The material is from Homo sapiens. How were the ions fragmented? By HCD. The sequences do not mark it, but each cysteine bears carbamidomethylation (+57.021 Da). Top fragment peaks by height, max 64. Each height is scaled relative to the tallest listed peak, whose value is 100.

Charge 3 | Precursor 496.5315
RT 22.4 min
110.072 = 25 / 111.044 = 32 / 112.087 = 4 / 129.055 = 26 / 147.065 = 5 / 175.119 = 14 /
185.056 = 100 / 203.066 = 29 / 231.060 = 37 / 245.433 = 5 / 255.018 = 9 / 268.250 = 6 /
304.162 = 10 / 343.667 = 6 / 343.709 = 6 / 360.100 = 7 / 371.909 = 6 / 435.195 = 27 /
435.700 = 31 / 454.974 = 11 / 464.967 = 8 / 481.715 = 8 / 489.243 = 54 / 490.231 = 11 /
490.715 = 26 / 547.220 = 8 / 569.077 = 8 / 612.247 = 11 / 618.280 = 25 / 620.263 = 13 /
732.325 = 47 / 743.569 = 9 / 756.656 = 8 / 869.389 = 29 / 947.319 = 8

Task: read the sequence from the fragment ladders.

Given a precursor m/z of 496.5315 and a charge of 3+, the neutral mass equals 1486.573 Da.

From a start of water plus a proton (19.018), the y ions read from the C-terminal end:
y1 175.119: +156.101 = R
y2 304.162: +129.043 = E
y4 489.243: +185.081 = a gap, perhaps A + N, or G + Q
y5 618.280: +129.037 = E
y6 732.325: +114.045 = N
y7 869.389: +137.064 = H
Delta mass, final y ion to intact peptide (MH+): 618.19 = residues not identified by this step

Starting from a proton (1.007), the b series reads from the N-terminus:
b2 231.060: +230.053 = perhaps D + D
b3 360.100: +129.040 = E

From b 360.100, y 869.389 and the neutral mass: 259.10 = a gap, perhaps C(+57.02) + V, or M + Q

Sequence with mass gaps: (230.053 Da)E(259.10 Da)HNE(185.081 Da)ER.

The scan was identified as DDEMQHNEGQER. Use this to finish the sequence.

The gap of 230.053 is DD, calculated 230.054.
The gap of 259.10 is MQ, calculated 259.099.
The gap of 185.081 is GQ, calculated 185.080.
Peptide mass: 1486.574 Da (calculated).

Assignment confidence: firm
Peak assignments:
- y1, 175.119
- y2, 304.162
- y4, 489.243
- y5, 618.280
- y6, 732.325
- y7, 869.389
- y7^2, 435.195
- b2, 231.060
- b3, 360.100
- y8-NH3^2, 490.715
- y10-H2O^2, 620.263
- a2, 203.066
- imm H, 110.072
- imm R-NH3, 112.087